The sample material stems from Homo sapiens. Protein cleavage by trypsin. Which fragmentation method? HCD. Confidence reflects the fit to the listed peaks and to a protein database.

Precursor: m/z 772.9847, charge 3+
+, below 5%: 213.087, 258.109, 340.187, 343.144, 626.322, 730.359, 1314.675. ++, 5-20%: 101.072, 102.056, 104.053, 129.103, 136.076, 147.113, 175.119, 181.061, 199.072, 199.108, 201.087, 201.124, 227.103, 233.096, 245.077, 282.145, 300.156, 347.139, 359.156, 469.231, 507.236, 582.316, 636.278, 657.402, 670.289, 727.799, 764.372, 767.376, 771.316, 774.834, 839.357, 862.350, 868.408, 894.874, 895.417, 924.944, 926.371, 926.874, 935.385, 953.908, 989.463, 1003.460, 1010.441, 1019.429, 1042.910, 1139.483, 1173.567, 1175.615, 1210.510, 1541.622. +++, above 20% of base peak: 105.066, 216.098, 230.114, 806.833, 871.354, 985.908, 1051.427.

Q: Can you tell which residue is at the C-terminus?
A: Residue: arginine (R).

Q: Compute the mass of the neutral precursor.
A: 2315.932 Da, the result of (m/z minus 1.00728) times 3.

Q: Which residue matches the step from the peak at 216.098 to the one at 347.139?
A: Here the gap is 131.041, a match for methionine (M) with its residue mass of 131.040.

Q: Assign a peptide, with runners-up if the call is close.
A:
1. SQMTQEASDEAEDMKEAM[Oxidation]NR - near certain, 99%

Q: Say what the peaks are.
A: y1+ (175.119); y4+ (507.236); y5+ (636.278); y6+ (764.372); y7+ (895.417); y8+ (1010.441); y9+ (1139.483); y10+ (1210.510); y11++ (670.289); y12++ (727.799); y13+ (1541.622); y13++ (771.316); y14++ (806.833); y15++ (871.354); y16++ (935.385); y17++ (985.908); y18++ (1051.427); b2+ (216.098); b3+ (347.139); y14-CH4SO++ (774.834); y15-CH4SO++ (839.357); y15-H2O++ (862.350); y16-H2O++ (926.371); y16-NH3++ (926.874); y17-CH4SO++ (953.908); y18-CH4SO++ (1019.429); y18-NH3++ (1042.910); b2-NH3+ (199.072); internal EA (201.087); internal TQ (230.114); internal MT (233.096); internal DE (245.077); internal QE (258.109); internal TQE (359.156); Q immonium (101.072); E immonium (102.056); M immonium (104.053)

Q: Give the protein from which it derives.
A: Ankycorbin (RAI14, Q9P0K7), residues 617 to 636.

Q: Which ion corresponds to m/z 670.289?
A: The m/z 670.289 peak is y11++, meaning the last 11 residues (EAEDMKEAMNR), charge 2+.

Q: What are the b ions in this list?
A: b2 and b3.

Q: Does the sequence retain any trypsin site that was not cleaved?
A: 1 altogether: after K15.